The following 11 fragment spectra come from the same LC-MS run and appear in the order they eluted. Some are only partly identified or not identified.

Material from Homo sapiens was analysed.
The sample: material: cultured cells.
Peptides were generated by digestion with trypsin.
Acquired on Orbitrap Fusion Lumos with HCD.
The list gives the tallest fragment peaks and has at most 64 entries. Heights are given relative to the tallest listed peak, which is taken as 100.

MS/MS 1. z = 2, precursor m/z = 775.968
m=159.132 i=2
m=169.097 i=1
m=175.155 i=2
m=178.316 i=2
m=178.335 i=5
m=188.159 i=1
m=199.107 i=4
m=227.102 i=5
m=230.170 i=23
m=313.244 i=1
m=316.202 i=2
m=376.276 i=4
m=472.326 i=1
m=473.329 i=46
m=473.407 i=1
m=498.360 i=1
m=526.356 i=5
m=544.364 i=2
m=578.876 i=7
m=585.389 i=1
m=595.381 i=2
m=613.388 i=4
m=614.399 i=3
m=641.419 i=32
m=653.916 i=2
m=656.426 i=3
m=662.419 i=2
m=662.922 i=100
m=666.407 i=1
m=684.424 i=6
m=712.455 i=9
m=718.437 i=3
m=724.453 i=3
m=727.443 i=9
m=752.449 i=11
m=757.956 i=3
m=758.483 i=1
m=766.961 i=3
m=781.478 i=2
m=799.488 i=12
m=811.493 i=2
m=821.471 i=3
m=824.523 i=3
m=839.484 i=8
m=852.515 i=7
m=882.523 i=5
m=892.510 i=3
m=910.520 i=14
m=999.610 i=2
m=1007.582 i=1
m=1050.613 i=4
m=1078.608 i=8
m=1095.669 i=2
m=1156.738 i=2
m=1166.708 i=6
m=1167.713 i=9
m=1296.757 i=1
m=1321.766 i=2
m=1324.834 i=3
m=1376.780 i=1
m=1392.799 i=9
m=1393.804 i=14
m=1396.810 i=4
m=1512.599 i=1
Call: PEPAK[+229.1629]SAPAPK[+229.1629]
Conf.: near certain
Alternatives: none close
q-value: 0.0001; Residues whose order the peaks leave open: none
Interpreted peaks: y9 2+ 662.922, y2 473.329, y4 641.419, whole tag 230.170, b7 910.520, y6 799.488, b5 752.449, y5 712.455, y10 2+ 727.443, b9 1078.608, b6 839.484, y7 2+ 578.876, int PAK[+229.1629]SA 684.424, b2 227.102, y3-H2O 526.356, a7 882.523, int PAK[+229.1629]S 613.388, a2 199.107, y1 376.276, a9 1050.613, b6-H2O 821.471, b7-H2O 892.510, precursor-H2O 2+ 766.961, y10-H2O 2+ 718.437, a5 724.453, y9 1324.834, y8 2+ 614.399, y3 544.364, y6-H2O 781.478, y9-H2O 2+ 653.916, y7 1156.738, a6 811.493, int PA 169.097

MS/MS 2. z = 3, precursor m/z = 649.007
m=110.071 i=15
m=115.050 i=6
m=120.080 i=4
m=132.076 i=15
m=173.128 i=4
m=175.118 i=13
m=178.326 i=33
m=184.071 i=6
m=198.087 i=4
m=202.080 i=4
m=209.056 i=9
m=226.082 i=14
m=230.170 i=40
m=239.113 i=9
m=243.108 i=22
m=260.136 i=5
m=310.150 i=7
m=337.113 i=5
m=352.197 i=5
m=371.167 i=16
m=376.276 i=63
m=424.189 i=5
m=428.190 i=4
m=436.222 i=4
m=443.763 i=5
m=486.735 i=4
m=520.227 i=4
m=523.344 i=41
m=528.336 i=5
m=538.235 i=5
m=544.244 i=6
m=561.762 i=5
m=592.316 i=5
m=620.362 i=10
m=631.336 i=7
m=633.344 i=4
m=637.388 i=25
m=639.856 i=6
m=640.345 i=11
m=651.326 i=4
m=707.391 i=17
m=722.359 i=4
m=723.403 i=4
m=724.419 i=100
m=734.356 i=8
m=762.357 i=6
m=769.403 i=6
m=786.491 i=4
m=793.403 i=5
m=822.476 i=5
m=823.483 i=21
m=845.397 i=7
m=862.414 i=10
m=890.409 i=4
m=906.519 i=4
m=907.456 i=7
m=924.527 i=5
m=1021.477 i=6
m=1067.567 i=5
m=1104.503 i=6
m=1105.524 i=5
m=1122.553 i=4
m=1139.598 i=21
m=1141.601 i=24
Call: NQQITHANNTVSNFK[+229.1629]
Conf.: near certain
Alternatives: none close
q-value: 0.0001; Residues whose order the peaks leave open: N1-Q2, I4-H6
Interpreted peaks: y4 724.419, y1 376.276, y2 523.344, whole tag 230.170, y3 637.388, b2 243.108, y5 823.483, y4-NH3 707.391, b3 371.167, H immonium 110.071, b2-NH3 226.082, y3-NH3 620.362, int TH 239.113, int THA 310.150, b9 1021.477, b10-H2O 1104.503, b7 793.403, y6 924.527, b10 2+ 561.762, int ITH 352.197, y6-H2O 906.519, b8-NH3 890.409, b6 722.359, F immonium 120.080

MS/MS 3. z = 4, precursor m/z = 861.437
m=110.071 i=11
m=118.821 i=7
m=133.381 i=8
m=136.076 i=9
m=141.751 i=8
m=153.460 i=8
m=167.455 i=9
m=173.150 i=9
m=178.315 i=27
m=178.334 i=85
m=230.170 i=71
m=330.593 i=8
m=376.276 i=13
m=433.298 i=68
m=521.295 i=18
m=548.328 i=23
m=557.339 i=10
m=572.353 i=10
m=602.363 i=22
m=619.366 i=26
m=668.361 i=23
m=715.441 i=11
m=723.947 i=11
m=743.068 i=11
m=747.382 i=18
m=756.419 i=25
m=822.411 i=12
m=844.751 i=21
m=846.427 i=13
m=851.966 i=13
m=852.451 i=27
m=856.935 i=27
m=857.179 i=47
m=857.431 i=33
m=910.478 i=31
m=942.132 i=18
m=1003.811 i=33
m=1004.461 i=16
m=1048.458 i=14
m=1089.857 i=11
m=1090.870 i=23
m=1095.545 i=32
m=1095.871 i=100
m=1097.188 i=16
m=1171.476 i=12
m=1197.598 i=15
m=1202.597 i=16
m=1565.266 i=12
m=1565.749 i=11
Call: [+229.1629]-GYAFIEYEHERDMHSAYK[+229.1629]HADGK[+229.1629] with an M+1 precursor
Conf.: near certain
Alternatives: none close
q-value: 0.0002; Residues whose order the peaks leave open: G1-A3, I5-E6, Y7-E8, H9-D12, M13-H14, S15-Y17
Interpreted peaks: whole tag 230.170, y2 433.298, precursor-NH3 4+ isotope 857.179, precursor-NH3 4+ 2nd isotope 857.431, b21 3+ 1003.811, b6 910.478, precursor-NH3 4+ 856.935, y4 619.366, y5 756.419, y3 548.328, b4 668.361, y17 3+ 844.751, b3 521.295, y15 3+ 747.382, b8 1202.597, b14 2+ 1004.461, y11 2+ 851.966, y1 376.276, H immonium 110.071, y6 2+ 557.339, Y immonium 136.076

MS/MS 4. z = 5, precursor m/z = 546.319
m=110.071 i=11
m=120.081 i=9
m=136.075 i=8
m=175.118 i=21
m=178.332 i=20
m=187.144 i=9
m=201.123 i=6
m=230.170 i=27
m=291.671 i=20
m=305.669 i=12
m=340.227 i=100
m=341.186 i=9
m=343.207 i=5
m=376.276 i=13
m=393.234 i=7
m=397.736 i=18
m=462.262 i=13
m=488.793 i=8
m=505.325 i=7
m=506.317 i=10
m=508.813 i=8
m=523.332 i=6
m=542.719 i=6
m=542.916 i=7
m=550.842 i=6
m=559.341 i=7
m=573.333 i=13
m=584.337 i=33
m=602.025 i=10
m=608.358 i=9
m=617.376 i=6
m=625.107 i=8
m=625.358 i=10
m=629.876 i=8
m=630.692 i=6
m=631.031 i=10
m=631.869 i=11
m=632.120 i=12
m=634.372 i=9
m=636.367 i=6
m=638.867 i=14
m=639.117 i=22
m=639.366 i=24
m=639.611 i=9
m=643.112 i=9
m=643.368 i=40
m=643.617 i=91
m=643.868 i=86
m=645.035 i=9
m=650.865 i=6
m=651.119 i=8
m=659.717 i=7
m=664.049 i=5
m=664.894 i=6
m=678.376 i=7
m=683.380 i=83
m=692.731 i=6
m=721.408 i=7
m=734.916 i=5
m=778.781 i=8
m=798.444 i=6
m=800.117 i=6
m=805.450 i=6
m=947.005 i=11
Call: [+229.1629]-YLQSVRPLMK[+229.1629]EEDFK[+229.1629]R with an M+1 precursor
Conf.: near certain
Alternatives: none close
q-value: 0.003; Residues whose order the peaks leave open: P7-E11, F14-K15
Interpreted peaks: y3 2+ 340.227, b13 3+ 683.380, y10 3+ 584.337, whole tag 230.170, y1 175.118, y4 2+ 397.736, y5 2+ 462.262, b2 506.317, b11 3+ 602.025, b12 3+ 645.035, F immonium 120.081, b3 634.372, Y immonium 136.075, y15 3+ 778.781, b6 2+ 488.793, b1 393.234, b4 721.408, precursor-NH3 5+ isotope 542.916, precursor-NH3 5+ 542.719, b9-NH3 2+ 650.865, y11 3+ 636.367, int SVR 343.207

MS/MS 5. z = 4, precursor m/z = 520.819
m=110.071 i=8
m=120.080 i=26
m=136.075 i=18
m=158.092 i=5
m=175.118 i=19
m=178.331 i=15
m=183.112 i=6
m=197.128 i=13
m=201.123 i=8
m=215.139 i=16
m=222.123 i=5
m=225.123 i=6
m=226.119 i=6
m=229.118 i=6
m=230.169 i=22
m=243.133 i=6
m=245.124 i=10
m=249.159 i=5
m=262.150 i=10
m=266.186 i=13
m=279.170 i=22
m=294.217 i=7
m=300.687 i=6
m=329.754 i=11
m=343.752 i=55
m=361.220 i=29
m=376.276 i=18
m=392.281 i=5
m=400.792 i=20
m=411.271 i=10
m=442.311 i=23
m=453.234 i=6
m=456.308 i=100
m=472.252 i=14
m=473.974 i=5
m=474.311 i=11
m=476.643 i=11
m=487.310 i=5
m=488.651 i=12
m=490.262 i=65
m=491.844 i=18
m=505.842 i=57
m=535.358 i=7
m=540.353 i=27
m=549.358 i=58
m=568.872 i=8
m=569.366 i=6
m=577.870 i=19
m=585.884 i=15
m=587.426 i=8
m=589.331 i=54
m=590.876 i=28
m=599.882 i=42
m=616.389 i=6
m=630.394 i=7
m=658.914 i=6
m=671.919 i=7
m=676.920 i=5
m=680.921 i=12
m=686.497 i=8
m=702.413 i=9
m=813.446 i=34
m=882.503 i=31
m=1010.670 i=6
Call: [+229.1629]-K[+229.1629]VPQVSTPT[-18.0106]LVEVSR
Conf.: likely
Alternatives: [+229.1629]-K[+229.1629]VPQVST[-18.0106]PTLVEVSR [long shot]; [+229.1629]-K[+229.1629]VPQVS[-18.0106]TPTLVEVSR [long shot]
Same sequence; the site is what is uncertain.
Interpreted peaks for the leading candidate: b4 2+ 456.308, y4 490.262, b6 2+ 549.358, b5 2+ 505.842, b2 2+ 343.752, y5 589.331, b7 2+ 599.882, y8 882.503, y3 361.220, b7-H2O 2+ 590.876, b6-H2O 2+ 540.353, whole tag 230.169, y1 175.118, y4-H2O 472.252, int VP 197.128, b9-H2O 2+ 680.921, y2-NH3 245.124, y2 262.150, y6 702.413, b2 686.497, int VE-CO 201.123, b1 587.426, b1 2+ 294.217, int PQ 226.119, int VE 229.118, b5 1010.670, b3 2+ 392.281, y1-NH3 158.092

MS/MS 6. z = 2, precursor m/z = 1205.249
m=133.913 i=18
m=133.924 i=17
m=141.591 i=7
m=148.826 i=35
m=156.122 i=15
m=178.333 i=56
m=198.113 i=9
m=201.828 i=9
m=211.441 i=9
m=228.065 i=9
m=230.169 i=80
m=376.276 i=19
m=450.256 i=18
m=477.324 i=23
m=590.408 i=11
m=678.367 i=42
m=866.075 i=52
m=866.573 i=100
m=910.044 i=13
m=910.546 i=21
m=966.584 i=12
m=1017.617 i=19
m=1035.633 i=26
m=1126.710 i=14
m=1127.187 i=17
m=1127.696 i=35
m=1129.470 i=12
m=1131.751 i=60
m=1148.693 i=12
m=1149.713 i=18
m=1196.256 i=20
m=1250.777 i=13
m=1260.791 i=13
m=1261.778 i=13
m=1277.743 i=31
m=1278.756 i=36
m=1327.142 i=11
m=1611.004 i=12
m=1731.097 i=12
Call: [+229.1629]-GYLDK[+229.1629]LEPSK[+229.1629]ITK[+229.1629] with an M+1 precursor
Conf.: near certain
Alternatives: none close
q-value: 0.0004; Residues whose order the peaks leave open: G1-Y2, L3-D4, P8-K10
Interpreted peaks: y9 2+ isotope 866.573, whole tag 230.169, y6 1131.751, y9 2+ 866.075, b4 678.367, b7 isotope 1278.756, b7 1277.743, b5 1035.633, y2 477.324, b10 2+ isotope 910.546, y1 376.276, b5-H2O 1017.617, b2 450.256, y7 1260.791, b10 2+ 910.044, b11 2+ 966.584, y3 590.408

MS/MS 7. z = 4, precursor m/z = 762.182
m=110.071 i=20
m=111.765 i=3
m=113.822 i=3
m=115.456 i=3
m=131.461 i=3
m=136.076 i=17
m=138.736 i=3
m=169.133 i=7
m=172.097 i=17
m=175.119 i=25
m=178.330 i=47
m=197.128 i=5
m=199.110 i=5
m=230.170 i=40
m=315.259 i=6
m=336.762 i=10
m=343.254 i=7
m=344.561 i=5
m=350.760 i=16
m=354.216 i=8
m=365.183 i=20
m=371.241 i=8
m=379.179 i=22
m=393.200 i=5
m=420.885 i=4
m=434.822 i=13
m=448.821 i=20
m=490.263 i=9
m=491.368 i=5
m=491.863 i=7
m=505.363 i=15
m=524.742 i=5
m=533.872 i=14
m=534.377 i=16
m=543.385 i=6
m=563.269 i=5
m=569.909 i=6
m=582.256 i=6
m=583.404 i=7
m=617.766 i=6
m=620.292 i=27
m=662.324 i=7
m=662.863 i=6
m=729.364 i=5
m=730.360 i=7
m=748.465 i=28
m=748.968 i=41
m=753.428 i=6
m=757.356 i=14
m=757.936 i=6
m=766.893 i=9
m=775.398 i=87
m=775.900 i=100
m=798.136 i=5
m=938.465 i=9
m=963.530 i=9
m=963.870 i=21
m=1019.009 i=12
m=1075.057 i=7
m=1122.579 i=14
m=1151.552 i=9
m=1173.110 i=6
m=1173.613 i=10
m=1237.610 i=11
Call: [+229.1629]-LK[+229.1629]PVIGVNTDPERSEGHLC[+57.0215]LPVR with an M+1 precursor
Conf.: very likely
Alternatives: none close
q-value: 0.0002; Residues whose order the peaks leave open: P3-V4, N8-D10, P11-L20, P21-V22
Interpreted peaks: y13 2+ isotope 775.900, y13 2+ 775.398, b10 2+ isotope 748.968, whole tag 230.170, b10 2+ 748.465, y1 175.119, H immonium 110.071, b4 2+ 448.821, b2 2+ 350.760, b6 2+ isotope 534.377, b5 2+ 505.363, b6 2+ 533.872, y21 2+ isotope 1173.613, y13-NH3 2+ 766.893, y3 371.241, y3-NH3 354.216, b1 343.254, b7 2+ 583.404, y21 2+ 1173.110, a1 315.259

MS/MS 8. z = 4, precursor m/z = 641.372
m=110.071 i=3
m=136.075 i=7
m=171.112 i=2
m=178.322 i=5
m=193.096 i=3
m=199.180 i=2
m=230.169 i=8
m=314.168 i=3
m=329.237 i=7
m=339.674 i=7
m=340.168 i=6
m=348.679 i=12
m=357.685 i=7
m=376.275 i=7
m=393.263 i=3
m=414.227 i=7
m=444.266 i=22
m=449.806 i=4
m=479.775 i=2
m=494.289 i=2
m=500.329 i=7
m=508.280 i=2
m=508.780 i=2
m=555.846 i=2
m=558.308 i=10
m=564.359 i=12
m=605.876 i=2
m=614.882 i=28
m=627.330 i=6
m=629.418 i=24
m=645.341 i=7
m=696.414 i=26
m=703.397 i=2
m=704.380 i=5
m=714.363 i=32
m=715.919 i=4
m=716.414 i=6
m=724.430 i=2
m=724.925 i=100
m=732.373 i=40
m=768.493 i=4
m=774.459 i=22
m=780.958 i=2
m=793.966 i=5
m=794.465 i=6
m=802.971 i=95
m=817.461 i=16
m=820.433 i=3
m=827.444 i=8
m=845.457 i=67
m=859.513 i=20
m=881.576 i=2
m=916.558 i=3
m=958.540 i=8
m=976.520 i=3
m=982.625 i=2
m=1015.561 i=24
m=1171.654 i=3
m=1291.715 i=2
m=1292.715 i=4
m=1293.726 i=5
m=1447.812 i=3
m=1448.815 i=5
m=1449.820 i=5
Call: [+229.1629]-VN[+0.9840]NSSLIGVGYTQTLRPGVK[+229.1629]
Conf.: very likely
Alternatives: none close
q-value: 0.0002; Residues whose order the peaks leave open: P17-V19
Interpreted peaks: y11 2+ 724.925, y13 2+ 802.971, b6 845.457, b5 732.373, b5-H2O 714.363, y9 2+ 614.882, y10 2+ 696.414, y4 629.418, b8 1015.561, y12 2+ 774.459, b2 444.266, y14 2+ 859.513, a6 817.461, y8 2+ 564.359, b3 558.308, whole tag 230.169, b7 958.540, b6-H2O 827.444, y1 376.275, b1 329.237, y7 2+ 500.329, b4 645.341, Y immonium 136.075, b4-H2O 627.330, y11-NH3 2+ 716.414, y13-H2O 2+ isotope 794.465, a5 704.380, y13-H2O 2+ 793.966, y6 2+ 449.806, y11-H2O 2+ 715.919, y5-NH3 768.493, y5 2+ 393.263, b10 1171.654, y9-H2O 2+ 605.876, y7-NH3 982.625, int IG 171.112, y6-NH3 881.576, y8-NH3 2+ 555.846

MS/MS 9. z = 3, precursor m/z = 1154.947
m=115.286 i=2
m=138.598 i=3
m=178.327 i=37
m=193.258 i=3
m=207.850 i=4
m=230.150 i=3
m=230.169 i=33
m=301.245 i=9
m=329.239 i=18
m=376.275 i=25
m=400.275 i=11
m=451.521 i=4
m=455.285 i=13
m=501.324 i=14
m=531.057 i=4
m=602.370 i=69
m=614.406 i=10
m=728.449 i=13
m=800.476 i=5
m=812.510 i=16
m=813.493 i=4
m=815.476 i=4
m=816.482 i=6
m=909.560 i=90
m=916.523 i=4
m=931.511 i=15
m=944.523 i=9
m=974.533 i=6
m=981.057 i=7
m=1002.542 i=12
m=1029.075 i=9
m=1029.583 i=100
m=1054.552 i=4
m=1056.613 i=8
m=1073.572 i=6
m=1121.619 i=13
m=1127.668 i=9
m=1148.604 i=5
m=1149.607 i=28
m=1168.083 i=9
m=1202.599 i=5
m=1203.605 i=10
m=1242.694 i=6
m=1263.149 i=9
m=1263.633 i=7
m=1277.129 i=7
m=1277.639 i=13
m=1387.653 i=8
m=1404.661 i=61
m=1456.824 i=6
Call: [+229.1629]-VATLNSEEESDPPTYK[+229.1629]DAFPPLPEK[+229.1629] with an M+1 precursor
Conf.: near certain
Alternatives: none close
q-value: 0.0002; Residues whose order the peaks leave open: S10-D11, P13-Y15, P21-L22, P23-E24
Interpreted peaks: y14 2+ 1029.583, y6 909.560, y3 602.370, b11 1404.661, whole tag 230.169, y1 376.275, b1 329.239, y5 812.510, int PPTYK[+229.1629]D 931.511, b3 501.324, b19 2+ isotope 1277.639, y6 2+ 455.285, y16-H2O 2+ 1121.619, b5 728.449, b2 400.275, b18 2+ 1203.605, b4 614.406, a1 301.245, b17 2+ 1168.083, y8 1127.668, b7 944.523, y7 1056.613, b11-NH3 1387.653, b19 2+ 1277.129, y13 2+ 981.057, int PPTYK[+229.1629] 816.482, b8 1073.572, y9 1242.694, precursor-H2O 3+ 1148.604, y10 2+ 800.476, b9 1202.599, b6 815.476, a7 916.523

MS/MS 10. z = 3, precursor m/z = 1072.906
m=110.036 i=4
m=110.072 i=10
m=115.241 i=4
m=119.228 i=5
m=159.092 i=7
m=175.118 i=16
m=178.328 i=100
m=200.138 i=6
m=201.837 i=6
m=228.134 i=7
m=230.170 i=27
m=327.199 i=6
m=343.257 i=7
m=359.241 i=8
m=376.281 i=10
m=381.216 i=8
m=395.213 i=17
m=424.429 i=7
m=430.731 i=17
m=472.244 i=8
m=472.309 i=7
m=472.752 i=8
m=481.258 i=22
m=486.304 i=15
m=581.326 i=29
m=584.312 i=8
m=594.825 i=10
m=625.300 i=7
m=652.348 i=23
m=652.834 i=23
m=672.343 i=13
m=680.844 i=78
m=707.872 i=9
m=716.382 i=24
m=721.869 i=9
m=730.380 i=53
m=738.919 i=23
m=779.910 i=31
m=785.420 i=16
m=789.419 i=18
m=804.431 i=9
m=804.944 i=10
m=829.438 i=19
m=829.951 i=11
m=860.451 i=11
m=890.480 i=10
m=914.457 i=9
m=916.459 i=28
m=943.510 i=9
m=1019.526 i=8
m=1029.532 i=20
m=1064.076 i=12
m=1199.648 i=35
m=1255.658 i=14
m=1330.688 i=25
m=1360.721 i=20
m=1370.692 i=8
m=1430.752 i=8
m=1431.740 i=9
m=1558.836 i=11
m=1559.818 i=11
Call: [+229.1629]-HVDAHATLNDGVVVQVMGLLSNNNQALR with an M+2 precursor
Conf.: near certain
Alternatives: none close
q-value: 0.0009; Residues whose order the peaks leave open: H1-D3, A4-H5, L8-N9, D10-G11, V14-V16, G18-L19, N22-Q25, A26-L27
Interpreted peaks: b11 2+ 680.844, b12 2+ 730.380, y11 1199.648, b13 2+ 779.910, b3 581.326, y8 916.459, whole tag 230.170, y12 1330.688, b7 2+ 481.258, y9 1029.532, y7 829.438, b5 789.419, b6 2+ 430.731, b5 2+ 395.213, y1 175.118, b11-NH3 2+ 672.343, b13 1558.836, b6 860.451, b9 2+ 594.825, H immonium 110.072, b12-NH3 2+ 721.869, b7-H2O 943.510, b7-H2O 2+ 472.244, y3 359.241, y5-NH3 584.312, int LN 228.134, int LN-CO 200.138

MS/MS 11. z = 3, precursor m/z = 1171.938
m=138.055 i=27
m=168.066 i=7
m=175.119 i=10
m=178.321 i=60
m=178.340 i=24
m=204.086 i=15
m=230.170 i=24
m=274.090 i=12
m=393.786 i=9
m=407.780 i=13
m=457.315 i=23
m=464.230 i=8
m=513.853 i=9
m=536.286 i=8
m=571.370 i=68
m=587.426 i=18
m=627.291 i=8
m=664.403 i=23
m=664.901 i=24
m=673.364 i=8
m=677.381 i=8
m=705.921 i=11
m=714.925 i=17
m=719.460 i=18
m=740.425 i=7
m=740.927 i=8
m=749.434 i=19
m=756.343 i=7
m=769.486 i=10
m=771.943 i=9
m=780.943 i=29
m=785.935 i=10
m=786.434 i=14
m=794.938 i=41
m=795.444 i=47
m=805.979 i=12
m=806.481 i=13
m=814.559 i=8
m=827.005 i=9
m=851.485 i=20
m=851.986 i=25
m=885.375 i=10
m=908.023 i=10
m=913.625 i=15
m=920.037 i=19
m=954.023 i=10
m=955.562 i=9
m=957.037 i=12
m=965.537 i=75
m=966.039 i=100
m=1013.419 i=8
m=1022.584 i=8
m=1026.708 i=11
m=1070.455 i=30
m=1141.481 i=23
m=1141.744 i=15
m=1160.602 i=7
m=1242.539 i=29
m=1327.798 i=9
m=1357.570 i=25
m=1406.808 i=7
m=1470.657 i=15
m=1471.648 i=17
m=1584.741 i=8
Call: [+229.1629]-K[+229.1629]QVVIDGETC[+57.0215]LLDILDTAGQEEYSAMR with an M+1 precursor
Conf.: near certain
Alternatives: none close
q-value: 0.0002; Residues whose order the peaks leave open: Q2-V3, G7-E8, G19-Q20, S24-M26
Interpreted peaks: b13 2+ isotope 966.039, b13 2+ 965.537, b6 2+ 571.370, b10 2+ isotope 795.444, b10 2+ 794.938, y9 1070.455, y11 1242.539, b11 2+ isotope 851.986, y12 1357.570, whole tag 230.170, b8 2+ isotope 664.901, b4 2+ 457.315, b8 2+ 664.403, y10 1141.481, b11 2+ 851.485, b1 587.426, y13 isotope 1471.648, b9 2+ 714.925, b6 1141.744, b4 913.625, y13 1470.657, b10-NH3 2+ 786.434, b3 2+ 407.780, b9-H2O 2+ 705.921, b5 1026.708, y1 175.119, b10-H2O 2+ 785.935, b12 2+ 908.023, y7 885.375, b5 2+ 513.853, b8 1327.798, b3 814.559, y4 464.230, y5 627.291, y6 756.343